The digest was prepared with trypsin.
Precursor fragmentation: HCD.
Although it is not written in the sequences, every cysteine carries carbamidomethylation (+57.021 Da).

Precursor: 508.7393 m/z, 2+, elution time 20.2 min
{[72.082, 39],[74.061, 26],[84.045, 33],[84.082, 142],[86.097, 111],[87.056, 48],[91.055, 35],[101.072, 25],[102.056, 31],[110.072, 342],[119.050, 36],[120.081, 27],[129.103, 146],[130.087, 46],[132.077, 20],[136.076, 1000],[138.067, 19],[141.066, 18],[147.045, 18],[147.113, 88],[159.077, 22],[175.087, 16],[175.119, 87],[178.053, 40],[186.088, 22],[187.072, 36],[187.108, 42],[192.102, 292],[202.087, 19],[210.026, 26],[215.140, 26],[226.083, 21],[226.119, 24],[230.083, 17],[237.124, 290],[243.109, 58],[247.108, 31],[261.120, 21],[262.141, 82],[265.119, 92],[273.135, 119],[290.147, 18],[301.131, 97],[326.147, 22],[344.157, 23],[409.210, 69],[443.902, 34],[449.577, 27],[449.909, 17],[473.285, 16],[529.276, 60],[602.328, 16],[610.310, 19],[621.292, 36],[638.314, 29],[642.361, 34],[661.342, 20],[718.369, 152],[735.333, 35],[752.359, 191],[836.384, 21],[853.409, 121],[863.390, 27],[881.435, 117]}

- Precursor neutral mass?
  The expression (m/z − 1.00728) × 2 evaluates to 1015.464 Da.

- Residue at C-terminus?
  Lysine (K)

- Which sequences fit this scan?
  YTNQTFDK [99%]

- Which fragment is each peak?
  147.113 y1, 262.141 y2, 409.210 y3, 638.314 y5, 752.359 y6, 853.409 y7, 265.119 b2, 129.103 y1-H2O, 130.087 y1-NH3, 621.292 y5-NH3, 735.333 y6-NH3, 836.384 y7-NH3, 247.108 b2-H2O, 237.124 a2, 243.109 internal-NQ, 326.147 internal-TNQ-H2O, 344.157 internal-TNQ, 74.061 T immonium, 84.045 Q-NH3 immonium, 84.082 K-NH3 immonium, 87.056 N immonium, 101.072 Q immonium, 120.081 F immonium, 136.076 Y immonium